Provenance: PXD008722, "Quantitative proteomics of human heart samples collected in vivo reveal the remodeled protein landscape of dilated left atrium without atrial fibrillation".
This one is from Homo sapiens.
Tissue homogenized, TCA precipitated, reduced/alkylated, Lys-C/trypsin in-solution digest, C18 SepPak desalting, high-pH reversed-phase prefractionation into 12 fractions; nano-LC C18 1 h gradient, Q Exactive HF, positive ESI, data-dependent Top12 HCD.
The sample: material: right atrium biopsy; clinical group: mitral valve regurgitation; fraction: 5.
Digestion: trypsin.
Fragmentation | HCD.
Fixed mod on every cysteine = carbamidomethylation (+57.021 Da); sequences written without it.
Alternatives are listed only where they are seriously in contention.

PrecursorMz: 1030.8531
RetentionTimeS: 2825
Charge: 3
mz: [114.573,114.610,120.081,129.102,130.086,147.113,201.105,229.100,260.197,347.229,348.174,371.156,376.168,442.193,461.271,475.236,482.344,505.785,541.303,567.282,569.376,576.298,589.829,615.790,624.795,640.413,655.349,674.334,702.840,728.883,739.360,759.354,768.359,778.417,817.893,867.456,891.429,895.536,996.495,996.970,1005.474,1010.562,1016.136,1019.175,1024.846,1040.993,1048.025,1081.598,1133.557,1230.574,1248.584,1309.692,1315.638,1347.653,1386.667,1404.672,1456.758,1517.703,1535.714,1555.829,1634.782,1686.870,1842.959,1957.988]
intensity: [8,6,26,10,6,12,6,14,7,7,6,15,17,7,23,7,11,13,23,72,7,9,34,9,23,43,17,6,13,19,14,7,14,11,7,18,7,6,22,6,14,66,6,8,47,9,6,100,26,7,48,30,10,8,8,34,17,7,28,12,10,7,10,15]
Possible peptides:
* RVIISAPSADAPMFVMGVN(+0.98)HEKYDNSLK | very strong, 99%
Modified residues: deamidation on N19; Elemental formula: C136H216N36O42S2; Calculated monoisotopic mass: 3089.5314 Da; Mass error: +2.0 ppm; Bond coverage: 22 of 27; Protein: Glyceraldehyde-3-phosphate dehydrogenase (GAPDH, P04406); Measured neutral mass: 3089.537 Da
Explained peaks:
120.08	b(2)-17^2
129.10	y(1)-18
130.09	y(1)-17
147.11	y(1)
201.11	internal PM-28
229.10	internal PM
260.20	y(2)
347.23	y(3)
371.16	internal PSAD
376.17	internal PMF
442.19	internal PSADA
461.27	y(4)
475.24	internal PMFV
482.34	b(4)
505.79	b(10)^2
541.30	b(11)^2
567.28	y(9)^2
569.38	b(5)
576.30	y(5)
589.83	b(12)^2
615.79	y(10)-18^2
624.80	y(10)^2
640.41	b(6)
655.35	b(13)^2
674.33	y(11)^2
702.84	y(12)^2
728.88	b(14)^2
739.36	y(6)
759.35	y(13)-18^2
768.36	y(13)^2
778.42	b(15)^2
817.89	y(14)^2
867.46	y(7)
891.43	y(15)^2
895.54	b(9)
996.50	y(8)
996.97	y(17)-17^2
1005.47	y(17)^2
1010.56	b(10)
1024.85	prec-18^3
1040.99	y(18)^2
1048.03	b(20)^2
1081.60	b(11)
1133.56	y(9)
1230.57	y(10)-18
1248.58	y(10)
1309.69	b(13)
1315.64	b(24)^2
1347.65	y(11)
1386.67	y(12)-18
1404.67	y(12)
1456.76	b(14)
1517.70	y(13)-18
1535.71	y(13)
1555.83	b(15)
1634.78	y(14)
1686.87	b(16)
1842.96	b(18)
1957.99	b(19)